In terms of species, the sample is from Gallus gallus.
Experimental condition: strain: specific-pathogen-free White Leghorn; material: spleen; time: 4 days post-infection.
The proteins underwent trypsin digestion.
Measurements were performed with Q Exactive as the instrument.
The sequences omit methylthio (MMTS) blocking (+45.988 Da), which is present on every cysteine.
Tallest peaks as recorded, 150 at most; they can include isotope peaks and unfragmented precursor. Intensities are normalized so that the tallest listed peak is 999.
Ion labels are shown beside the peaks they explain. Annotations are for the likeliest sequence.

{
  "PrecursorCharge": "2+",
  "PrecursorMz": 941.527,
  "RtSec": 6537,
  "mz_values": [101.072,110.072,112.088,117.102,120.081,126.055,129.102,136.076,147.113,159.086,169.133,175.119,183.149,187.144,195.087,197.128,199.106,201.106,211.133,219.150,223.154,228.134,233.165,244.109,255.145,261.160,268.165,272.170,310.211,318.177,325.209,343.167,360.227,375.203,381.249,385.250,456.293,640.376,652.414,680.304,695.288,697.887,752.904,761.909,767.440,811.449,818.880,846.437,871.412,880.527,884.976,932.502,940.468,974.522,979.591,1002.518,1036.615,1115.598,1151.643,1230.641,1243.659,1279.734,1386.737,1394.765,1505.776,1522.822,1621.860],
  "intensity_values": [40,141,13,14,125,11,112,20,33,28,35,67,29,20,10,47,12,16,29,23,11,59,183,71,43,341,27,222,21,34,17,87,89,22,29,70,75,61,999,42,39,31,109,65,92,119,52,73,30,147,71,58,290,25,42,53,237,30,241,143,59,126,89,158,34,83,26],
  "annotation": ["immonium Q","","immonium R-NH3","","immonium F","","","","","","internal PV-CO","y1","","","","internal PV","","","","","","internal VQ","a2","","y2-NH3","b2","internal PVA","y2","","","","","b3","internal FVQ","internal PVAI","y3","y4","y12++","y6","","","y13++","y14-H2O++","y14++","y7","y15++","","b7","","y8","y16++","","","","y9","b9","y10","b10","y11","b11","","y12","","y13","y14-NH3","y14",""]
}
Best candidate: LFVQDKDGVLDPVAIPR (99%)
Chemical formula: C86H140N22O25
Monoisotopic mass: 1881.0360 Da
Explained intensity: 75%
Backbone bonds with an ion: 15 of 16
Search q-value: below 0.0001
Observed mass: 1881.039 Da